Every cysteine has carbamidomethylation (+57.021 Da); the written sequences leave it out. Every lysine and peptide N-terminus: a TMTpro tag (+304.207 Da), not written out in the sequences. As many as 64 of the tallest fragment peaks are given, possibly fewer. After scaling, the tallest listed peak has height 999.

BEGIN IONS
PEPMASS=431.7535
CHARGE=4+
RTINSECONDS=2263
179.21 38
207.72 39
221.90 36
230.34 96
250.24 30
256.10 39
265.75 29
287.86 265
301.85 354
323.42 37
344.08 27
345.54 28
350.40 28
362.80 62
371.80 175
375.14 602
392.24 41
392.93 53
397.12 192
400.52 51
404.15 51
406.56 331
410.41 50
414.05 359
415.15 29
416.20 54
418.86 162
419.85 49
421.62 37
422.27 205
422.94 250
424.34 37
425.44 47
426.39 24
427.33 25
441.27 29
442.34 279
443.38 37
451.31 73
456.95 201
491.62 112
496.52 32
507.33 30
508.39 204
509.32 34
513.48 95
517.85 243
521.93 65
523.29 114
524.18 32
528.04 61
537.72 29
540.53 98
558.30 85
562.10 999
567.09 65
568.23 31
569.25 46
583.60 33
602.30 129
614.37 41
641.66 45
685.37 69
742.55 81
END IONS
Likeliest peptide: HCPLGIPHGK - 0.99
PTMs: only the fixed ones | Formula: C65[13C]14H128N18[15N]4O18S | Precursor mass error: +0.0 ppm | Share of listed intensity explained: 52% | Bond coverage: 8 of 9 | From protein: HEAT repeat-containing protein 5A (HEATR5A, Q86XA9) | Protein's organism: Homo sapiens | Measured neutral mass: 1722.985 Da
Peak labels: {"301.85": "b2^2", "371.80": "y4^2", "375.14": "y8^3", "406.56": "b8^3 or b4^2", "442.34": "b1", "443.38": "b1 13C", "451.31": "y1", "456.95": "y6^2", "491.62": "b6^2", "508.39": "y2", "509.32": "y2 13C", "513.48": "y7^2", "540.53": "b7^2", "562.10": "y8^2", "602.30": "b2", "742.55": "y4"}

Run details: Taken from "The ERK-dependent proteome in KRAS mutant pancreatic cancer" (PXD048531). This sample is of Homo sapiens origin. Sample conditions: material: cultured cells; health: pancreatic ductal adenocarcinoma (KRAS mutant); extract: total peptides (global proteome); multiplexed conditions: SCH772984 1 uM vs vehicle (DMSO), 1 h and 24 h; fraction: 16. The proteins had been digested by trypsin. The peptide ions were fragmented by CID; the mass spectrometer was Orbitrap Fusion Lumos. The fragment scans are low resolution (about ±0.5 m/z).